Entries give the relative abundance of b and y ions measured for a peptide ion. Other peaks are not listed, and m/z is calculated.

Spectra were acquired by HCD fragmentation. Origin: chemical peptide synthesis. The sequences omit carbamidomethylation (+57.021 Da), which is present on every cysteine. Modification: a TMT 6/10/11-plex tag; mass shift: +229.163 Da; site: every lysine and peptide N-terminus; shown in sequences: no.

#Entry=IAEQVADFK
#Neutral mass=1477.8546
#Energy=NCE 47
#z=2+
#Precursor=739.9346
| mz | I(rel) | Annotation |
| :-: | :-: | :-: |
| 343.254 | 999 | b1 |
| 376.276 | 370 | y1 |
| 414.291 | 589 | b2 |
| 523.344 | 559 | y2 |
| 543.334 | 579 | b3 |
| 638.371 | 80 | y3 |
| 671.393 | 390 | b4 |
| 709.408 | 90 | y4 |
| 770.461 | 70 | b5 |
| 808.477 | 30 | y5 |
| 841.498 | 20 | b6 |
| 936.535 | 10 | y6 |
| 956.525 | 60 | b7 |
| 1136.615 | 10 | y8 |

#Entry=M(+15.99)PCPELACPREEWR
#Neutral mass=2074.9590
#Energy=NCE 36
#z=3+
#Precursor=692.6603
| mz | I(rel) | Annotation |
| :-: | :-: | :-: |
| 175.119 | 450 | y1 |
| 361.198 | 899 | y2 |
| 377.206 | 230 | b1 |
| 436.722 | 80 | y6(2+) |
| 490.241 | 100 | y3 |
| 516.738 | 20 | y7(2+) |
| 552.256 | 40 | y8(2+) |
| 608.798 | 340 | y9(2+) |
| 619.283 | 80 | y4 |
| 634.289 | 140 | b3 |
| 721.846 | 290 | y11(2+) |
| 793.870 | 30 | b11(2+) |
| 801.861 | 70 | y12(2+) |
| 850.388 | 999 | y13(2+) |
| 858.391 | 100 | b12(2+) |
| 860.384 | 150 | b5 |
| 872.437 | 30 | y6 |
| 1032.468 | 20 | y7 |
| 1044.506 | 40 | b7 |
| 1103.505 | 30 | y8 |
| 1216.589 | 20 | y9 |
| 1442.685 | 40 | y11 |

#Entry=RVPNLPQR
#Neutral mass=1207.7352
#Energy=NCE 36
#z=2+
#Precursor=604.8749
| mz | I(rel) | Annotation |
| :-: | :-: | :-: |
| 175.119 | 999 | y1 |
| 303.178 | 40 | y2 |
| 348.721 | 60 | b4(2+) |
| 386.271 | 310 | b1 |
| 400.230 | 120 | y3 |
| 405.263 | 40 | b5(2+) |
| 453.790 | 80 | b6(2+) |
| 485.340 | 60 | b2 |
| 513.314 | 40 | y4 |
| 517.819 | 160 | b7(2+) |
| 696.435 | 80 | b4 |
| 724.410 | 290 | y6 |
| 809.519 | 120 | b5 |
| 823.478 | 370 | y7 |
| 1034.631 | 280 | b7 |

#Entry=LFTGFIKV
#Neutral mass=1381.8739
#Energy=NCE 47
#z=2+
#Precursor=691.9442
| mz | I(rel) | Annotation |
| :-: | :-: | :-: |
| 343.254 | 999 | b1 |
| 475.344 | 210 | y2 |
| 490.323 | 420 | b2 |
| 588.428 | 80 | y3 |
| 591.370 | 100 | b3 |
| 648.392 | 270 | b4 |
| 735.497 | 30 | y4 |
| 792.518 | 50 | y5 |
| 795.460 | 220 | b5 |
| 893.566 | 50 | y6 |
| 908.544 | 70 | b6 |
| 1040.634 | 30 | y7 |

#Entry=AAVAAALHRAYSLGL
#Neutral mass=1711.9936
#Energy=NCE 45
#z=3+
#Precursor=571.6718
| mz | I(rel) | Annotation |
| :-: | :-: | :-: |
| 132.102 | 589 | y1 |
| 189.123 | 320 | y2 |
| 301.207 | 360 | b1 |
| 302.207 | 40 | y3 |
| 372.244 | 729 | b2 |
| 390.224 | 40 | y7(2+) |
| 467.787 | 80 | b8(2+) |
| 471.313 | 799 | b3 |
| 542.350 | 999 | b4 |
| 545.838 | 250 | b9(2+) |
| 581.356 | 150 | b10(2+) |
| 613.387 | 829 | b5 |
| 662.888 | 110 | b11(2+) |
| 684.424 | 589 | b6 |
| 706.404 | 70 | b12(2+) |
| 706.904 | 70 | y14(2+) |
| 779.441 | 50 | y7 |
| 797.508 | 240 | b7 |
| 916.500 | 150 | y8 |
| 934.567 | 20 | b8 |
| 1029.584 | 50 | y9 |
| 1100.621 | 30 | y10 |
| 1341.764 | 30 | y13 |

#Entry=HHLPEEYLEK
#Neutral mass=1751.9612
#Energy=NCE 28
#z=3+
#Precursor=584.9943
| mz | I(rel) | Annotation |
| :-: | :-: | :-: |
| 252.648 | 160 | b2(2+) |
| 309.190 | 170 | b3(2+) |
| 357.716 | 40 | b4(2+) |
| 367.229 | 160 | b1 |
| 376.276 | 300 | y1 |
| 391.237 | 20 | y4(2+) |
| 422.237 | 140 | b5(2+) |
| 486.759 | 460 | b6(2+) |
| 504.288 | 539 | b2 |
| 505.318 | 729 | y2 |
| 568.290 | 330 | b7(2+) |
| 568.805 | 759 | y7(2+) |
| 617.372 | 999 | b3 |
| 618.402 | 609 | y3 |
| 624.832 | 80 | b8(2+) |
| 625.348 | 120 | y8(2+) |
| 689.354 | 40 | b9(2+) |
| 693.877 | 10 | y9(2+) |
| 781.466 | 240 | y4 |
| 843.467 | 20 | b5 |
| 910.508 | 160 | y5 |
| 972.510 | 40 | b6 |
| 1039.551 | 60 | y6 |
| 1135.573 | 20 | b7 |
| 1136.604 | 140 | y7 |

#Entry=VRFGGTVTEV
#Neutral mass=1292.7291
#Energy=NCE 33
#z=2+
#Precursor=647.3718
| mz | I(rel) | Annotation |
| :-: | :-: | :-: |
| 118.086 | 30 | y1 |
| 247.129 | 40 | y2 |
| 329.239 | 20 | b1 |
| 348.177 | 70 | y3 |
| 373.729 | 20 | b5(2+) |
| 424.253 | 70 | b6(2+) |
| 473.787 | 160 | b7(2+) |
| 485.340 | 20 | b2 |
| 524.311 | 370 | b8(2+) |
| 588.832 | 999 | b9(2+) |
| 847.499 | 40 | b6 |
| 946.567 | 90 | b7 |
| 965.505 | 20 | y9 |
| 1047.615 | 60 | b8 |
| 1176.657 | 30 | b9 |

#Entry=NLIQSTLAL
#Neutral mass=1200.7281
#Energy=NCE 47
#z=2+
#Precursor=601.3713
| mz | I(rel) | Annotation |
| :-: | :-: | :-: |
| 132.102 | 100 | y1 |
| 203.139 | 50 | y2 |
| 316.223 | 30 | y3 |
| 344.213 | 390 | b1 |
| 457.297 | 999 | b2 |
| 570.381 | 599 | b3 |
| 698.440 | 180 | b4 |
| 785.472 | 70 | b5 |
| 858.529 | 20 | y8 |
| 886.520 | 10 | b6 |